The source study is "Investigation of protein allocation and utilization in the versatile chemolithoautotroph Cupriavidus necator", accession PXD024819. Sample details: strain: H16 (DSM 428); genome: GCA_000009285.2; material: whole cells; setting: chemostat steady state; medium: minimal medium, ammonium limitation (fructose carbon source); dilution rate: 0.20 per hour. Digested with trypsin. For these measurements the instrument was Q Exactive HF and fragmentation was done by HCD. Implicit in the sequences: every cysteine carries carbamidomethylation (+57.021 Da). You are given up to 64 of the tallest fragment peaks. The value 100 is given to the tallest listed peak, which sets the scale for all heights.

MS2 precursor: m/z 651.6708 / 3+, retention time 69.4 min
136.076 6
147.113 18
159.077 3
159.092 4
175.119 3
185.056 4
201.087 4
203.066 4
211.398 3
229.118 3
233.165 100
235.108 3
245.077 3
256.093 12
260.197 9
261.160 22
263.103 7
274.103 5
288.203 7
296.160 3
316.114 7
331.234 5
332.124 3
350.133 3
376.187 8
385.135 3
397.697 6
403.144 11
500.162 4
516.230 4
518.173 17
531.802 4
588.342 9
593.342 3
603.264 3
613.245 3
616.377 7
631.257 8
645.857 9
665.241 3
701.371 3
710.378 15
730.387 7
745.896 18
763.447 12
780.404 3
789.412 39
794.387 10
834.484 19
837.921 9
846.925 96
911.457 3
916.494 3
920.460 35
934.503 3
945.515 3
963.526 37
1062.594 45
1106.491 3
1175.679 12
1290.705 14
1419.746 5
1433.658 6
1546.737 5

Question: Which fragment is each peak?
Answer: 147.11 -> y1, 159.08 -> SA internal, 185.06 -> DS-H2O internal, 201.09 -> AE internal, 203.07 -> DS internal, 229.12 -> DI internal, 233.17 -> a2, 235.11 -> FD-CO internal, 245.08 -> ED internal, 256.09 -> DSA-H2O internal, 260.20 -> y2, 261.16 -> b2, 263.10 -> FD internal, 274.10 -> DSA internal, 316.11 -> AED internal, 331.23 -> y3, 332.12 -> FDS-H2O internal, 350.13 -> FDS internal, 376.19 -> b3, 403.14 -> DSAE internal, 531.80 -> y9 2+, 588.34 -> y10 2+, 616.38 -> y5, 645.86 -> y11 2+, 701.37 -> y12-H2O 2+, 710.38 -> y12 2+, 745.90 -> y13 2+, 763.45 -> y6, 780.40 -> y14-H2O 2+, 789.41 -> y14 2+, 834.48 -> y7, 837.92 -> y15-H2O 2+, 846.93 -> y15 2+, 911.46 -> y16-H2O 2+, 920.46 -> y16 2+, 945.52 -> y8-H2O, 963.53 -> y8, 1062.59 -> y9, 1175.68 -> y10, 1290.71 -> y11, 1419.75 -> y12

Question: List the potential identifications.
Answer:
#1 LFDSAEDIVEAFREALK (prob. 0.99)

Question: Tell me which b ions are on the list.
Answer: b2 and b3.

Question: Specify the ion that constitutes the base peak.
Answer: m/z 233.165 corresponds to a2, i.e. the first 2 residues (LF), charge 1+, minus CO.

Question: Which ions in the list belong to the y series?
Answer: y1, y2, y3, y5, y6, y7, y8, y9, y10, y11, y12, y13, y14, y15 and y16.

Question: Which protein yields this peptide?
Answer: SnoaL-like domain-containing protein (H16_A0558, Q0KE64), residues 7 to 23.